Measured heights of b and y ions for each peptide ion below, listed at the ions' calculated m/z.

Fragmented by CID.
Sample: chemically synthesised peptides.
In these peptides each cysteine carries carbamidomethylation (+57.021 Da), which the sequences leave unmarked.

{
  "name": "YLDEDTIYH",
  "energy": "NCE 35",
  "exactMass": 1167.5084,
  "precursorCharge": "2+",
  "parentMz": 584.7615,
  "peak_list": {"277.155": [25, "b2"], "319.140": [5, "y2"], "392.182": [8, "b3"], "432.224": [4, "y3"], "503.230": [2, "y8++"], "521.224": [5, "b4"], "533.272": [8, "y4"], "636.251": [4, "b5"], "648.299": [11, "y5"], "737.299": [2, "b6"], "777.341": [12, "y6"], "850.383": [2, "b7"], "892.368": [100, "y7"], "1005.452": [4, "y8"], "1013.446": [2, "b8"]}
}

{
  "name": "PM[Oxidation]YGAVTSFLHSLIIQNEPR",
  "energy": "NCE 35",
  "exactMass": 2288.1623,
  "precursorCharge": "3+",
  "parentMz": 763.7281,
  "peak_list": {"245.095": [14, "b2"], "258.132": [2, "y4++"], "272.172": [16, "y2"], "401.214": [3, "y3"], "408.159": [11, "b3"], "435.246": [6, "y7++"], "465.180": [6, "b4"], "515.257": [12, "y4"], "535.304": [6, "y9++"], "536.217": [7, "b5"], "603.833": [27, "y10++"], "610.792": [27, "b11++"], "635.286": [17, "b6"], "643.316": [30, "y5"], "654.308": [46, "b12++"], "660.375": [10, "y11++"], "710.850": [20, "b13++"], "733.909": [25, "y12++"], "736.333": [48, "b7"], "756.400": [46, "y6"], "767.392": [5, "b14++"], "777.425": [6, "y13++"], "823.365": [5, "b8"], "823.934": [13, "b15++"], "827.949": [31, "y14++"], "869.484": [47, "y7"], "877.483": [9, "y15++"], "887.963": [10, "b16++"], "913.002": [10, "y16++"], "941.513": [38, "y17++"], "944.985": [4, "b17++"], "970.434": [10, "b9"], "982.568": [25, "y8"], "1009.506": [25, "b18++"], "1023.044": [100, "y18++"], "1058.033": [2, "b19++"], "1069.600": [37, "y9"], "1083.518": [8, "b10"], "1096.562": [16, "y19++"], "1206.659": [12, "y10"], "1220.577": [2, "b11"], "1319.743": [2, "y11"], "1533.777": [2, "b14"], "1646.861": [2, "b15"], "1774.920": [1, "b16"]}
}

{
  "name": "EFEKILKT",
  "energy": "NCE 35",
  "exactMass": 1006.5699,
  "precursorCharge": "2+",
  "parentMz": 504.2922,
  "peak_list": {"248.160": [34, "y2"], "277.118": [10, "b2"], "301.715": [3, "y5++"], "361.245": [21, "y3"], "366.237": [3, "y6++"], "380.716": [7, "b6++"], "406.161": [7, "b3"], "439.771": [38, "y7++"], "444.763": [100, "b7++"], "474.329": [21, "y4"], "534.256": [3, "b4"], "602.424": [41, "y5"], "647.340": [14, "b5"], "731.466": [38, "y6"], "760.424": [45, "b6"], "888.519": [28, "b7"]}
}

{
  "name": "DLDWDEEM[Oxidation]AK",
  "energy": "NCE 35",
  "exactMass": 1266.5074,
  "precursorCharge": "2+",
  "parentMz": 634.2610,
  "peak_list": {"218.150": [3, "y2"], "229.118": [19, "b2"], "344.145": [28, "b3"], "365.185": [10, "y3"], "462.692": [5, "y7++"], "494.228": [14, "y4"], "520.206": [30, "y8++"], "530.225": [25, "b4"], "576.747": [7, "y9++"], "623.271": [21, "y5"], "645.251": [5, "b5"], "738.297": [84, "y6"], "774.294": [10, "b6"], "903.337": [13, "b7"], "924.377": [64, "y7"], "1039.404": [100, "y8"], "1050.372": [5, "b8"], "1121.409": [10, "b9"]}
}